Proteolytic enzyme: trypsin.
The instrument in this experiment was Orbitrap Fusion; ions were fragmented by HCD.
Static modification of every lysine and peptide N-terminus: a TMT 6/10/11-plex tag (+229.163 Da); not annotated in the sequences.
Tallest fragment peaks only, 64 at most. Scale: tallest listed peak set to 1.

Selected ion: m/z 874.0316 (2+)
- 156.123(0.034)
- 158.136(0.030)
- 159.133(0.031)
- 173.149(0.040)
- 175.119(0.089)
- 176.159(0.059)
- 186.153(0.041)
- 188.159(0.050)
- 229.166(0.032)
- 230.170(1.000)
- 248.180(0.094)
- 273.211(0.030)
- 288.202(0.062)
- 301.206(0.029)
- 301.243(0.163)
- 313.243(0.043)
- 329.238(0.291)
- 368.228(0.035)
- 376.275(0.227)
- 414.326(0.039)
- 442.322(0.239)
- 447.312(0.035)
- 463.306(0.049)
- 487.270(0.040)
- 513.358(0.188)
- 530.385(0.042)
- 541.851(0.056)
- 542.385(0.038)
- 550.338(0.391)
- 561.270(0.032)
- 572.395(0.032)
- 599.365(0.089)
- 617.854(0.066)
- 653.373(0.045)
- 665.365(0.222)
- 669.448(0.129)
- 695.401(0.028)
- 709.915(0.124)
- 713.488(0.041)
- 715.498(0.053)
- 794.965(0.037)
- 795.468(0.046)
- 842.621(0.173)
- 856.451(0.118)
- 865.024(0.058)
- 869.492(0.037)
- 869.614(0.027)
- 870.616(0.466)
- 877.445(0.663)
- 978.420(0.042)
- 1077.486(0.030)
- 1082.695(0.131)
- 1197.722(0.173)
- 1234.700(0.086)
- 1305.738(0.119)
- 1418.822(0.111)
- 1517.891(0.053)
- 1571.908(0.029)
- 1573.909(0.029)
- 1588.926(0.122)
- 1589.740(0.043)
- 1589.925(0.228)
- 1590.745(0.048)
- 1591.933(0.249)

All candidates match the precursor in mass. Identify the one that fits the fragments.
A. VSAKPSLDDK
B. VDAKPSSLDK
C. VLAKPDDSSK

The answer is C.

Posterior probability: 99%
Explained peaks: 230.170: whole tag, 877.445: y6, 870.616: b4, 550.338: y3, 329.238: b1, 442.322: b2, 376.275: y1, 665.365: y4, 513.358: b3, 842.621: a4, 1197.722: b7, 301.243: a1, 1082.695: b6, 709.915: y9^2+, 1305.738: y8, 1418.822: y9, 599.365: b7^2+, 1234.700: y7, 617.854: y7^2+, 865.024: parent-H2O^2+, 541.851: b6^2+, 463.306: y2, 653.373: y8^2+, 414.326: a2, 542.385: internal-LAK